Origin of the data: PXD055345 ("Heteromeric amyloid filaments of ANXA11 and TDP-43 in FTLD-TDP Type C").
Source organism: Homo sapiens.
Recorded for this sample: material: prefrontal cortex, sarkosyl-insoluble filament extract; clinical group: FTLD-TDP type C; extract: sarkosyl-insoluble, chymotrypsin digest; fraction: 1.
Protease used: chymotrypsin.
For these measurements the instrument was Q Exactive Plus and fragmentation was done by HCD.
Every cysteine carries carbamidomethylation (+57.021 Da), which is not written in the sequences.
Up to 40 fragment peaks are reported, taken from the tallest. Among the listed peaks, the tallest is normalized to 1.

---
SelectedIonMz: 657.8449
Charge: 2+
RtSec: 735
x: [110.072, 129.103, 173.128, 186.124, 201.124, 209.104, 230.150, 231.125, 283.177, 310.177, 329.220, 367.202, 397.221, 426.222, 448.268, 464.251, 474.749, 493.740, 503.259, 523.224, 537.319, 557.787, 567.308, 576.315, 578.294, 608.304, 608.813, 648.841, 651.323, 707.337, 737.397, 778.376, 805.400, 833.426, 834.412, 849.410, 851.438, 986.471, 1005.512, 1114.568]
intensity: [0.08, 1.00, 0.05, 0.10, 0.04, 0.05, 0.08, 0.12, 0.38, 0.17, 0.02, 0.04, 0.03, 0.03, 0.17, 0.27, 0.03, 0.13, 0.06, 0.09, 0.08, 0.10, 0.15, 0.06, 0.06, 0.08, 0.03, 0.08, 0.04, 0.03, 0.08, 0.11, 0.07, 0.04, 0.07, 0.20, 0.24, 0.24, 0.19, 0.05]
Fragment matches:
| m/z | ion |
|---|---|
| 283.177 | int. PGK |
| 464.251 | y4+ |
| 851.438 | b8+ |
| 986.471 | y9+ |
| 849.410 | y8+ |
| 1005.512 | b10+ |
| 310.177 | y2+ |
| 448.268 | b4-H2O+ |
| 567.308 | b11++ |
| 493.740 | y9++ |
| 778.376 | y7+ |
| 186.124 | int. GK |
| 557.787 | y10++ |
| 110.072 | immonium H |
| 537.319 | b5+ |
| 230.150 | int. TK |
| 737.397 | b7+ |
| 648.841 | p-H2O++ |
| 834.412 | b8-NH3+ |
| 503.259 | b10++ |
| 578.294 | y5+ |
| 173.128 | a2+ |
| 1114.568 | y10+ |
| 209.104 | int. HA |
| 833.426 | b8-H2O+ |
| 201.124 | b2+ |
| 367.202 | y3+ |
| 474.749 | b9++ |
| 426.222 | b8++ |
| 397.221 | int. NPGK |
| 707.337 | y6+ |
| 329.220 | b3+ |
ID: VTKHAAENPGKY - 99%
Molecular formula: C58H91N17O18; Precursor mass error: +1.9 ppm; Matched intensity: 70%; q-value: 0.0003; Protein: Heterogeneous nuclear ribonucleoprotein U (HNRNPU, Q00839); Position in protein: 514-525; Organism: Homo sapiens; Measured neutral mass: 1313.675 Da